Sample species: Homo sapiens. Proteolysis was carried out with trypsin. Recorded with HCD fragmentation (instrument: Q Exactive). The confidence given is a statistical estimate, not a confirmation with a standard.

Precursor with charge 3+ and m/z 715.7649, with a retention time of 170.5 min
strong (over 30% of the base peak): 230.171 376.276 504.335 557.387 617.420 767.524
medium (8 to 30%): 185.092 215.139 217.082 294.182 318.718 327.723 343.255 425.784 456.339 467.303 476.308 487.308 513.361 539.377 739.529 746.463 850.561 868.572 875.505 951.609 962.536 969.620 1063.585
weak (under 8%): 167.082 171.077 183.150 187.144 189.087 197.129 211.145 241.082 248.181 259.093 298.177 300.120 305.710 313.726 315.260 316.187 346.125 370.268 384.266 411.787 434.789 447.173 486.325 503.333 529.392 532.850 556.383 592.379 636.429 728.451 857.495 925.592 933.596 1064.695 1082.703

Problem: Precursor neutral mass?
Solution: The value is 2144.273 Da, the product of (m/z − 1.00728) and 3.

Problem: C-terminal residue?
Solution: K (lysine).

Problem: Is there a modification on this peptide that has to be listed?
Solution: Yes. To report: a TMT 6/10/11-plex tag on the N-terminus, deamidation on Q12 and a TMT 6/10/11-plex tag on K15.

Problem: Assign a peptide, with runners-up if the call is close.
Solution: [TMT6plex]-LLTPITTLTSEQ[Deamidated]IQK[TMT6plex] - high

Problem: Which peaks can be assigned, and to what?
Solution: 376.276 y1, 504.335 y2, 617.420 y3, 746.463 y4, 875.505 y5, 962.536 y6, 1063.585 y7, 343.255 b1, 456.339 b2, 557.387 b3, 767.524 b5, 868.572 b6, 969.620 b7, 1082.703 b8, 486.325 y2-H2O, 487.308 y2-NH3, 728.451 y4-H2O, 857.495 y5-H2O, 539.377 b3-H2O, 636.429 b4-H2O, 850.561 b6-H2O, 951.609 b7-H2O, 1064.695 b8-H2O, 315.260 a1, 529.392 a3, 739.529 a5, 171.077 int(TS-H2O), 183.150 int(PI-CO), 187.144 int(LT-CO), 189.087 int(TS), 197.129 int(LT-H2O), 211.145 int(PI), 215.139 int(LT), 217.082 int(SE), 241.082 int(EQ[Deamidated]-H2O), 259.093 int(EQ[Deamidated]), 298.177 int(ITT-H2O), 316.187 int(ITT), 346.125 int(SEQ[Deamidated]), 447.173 int(TSEQ[Deamidated]), 230.171 whole tag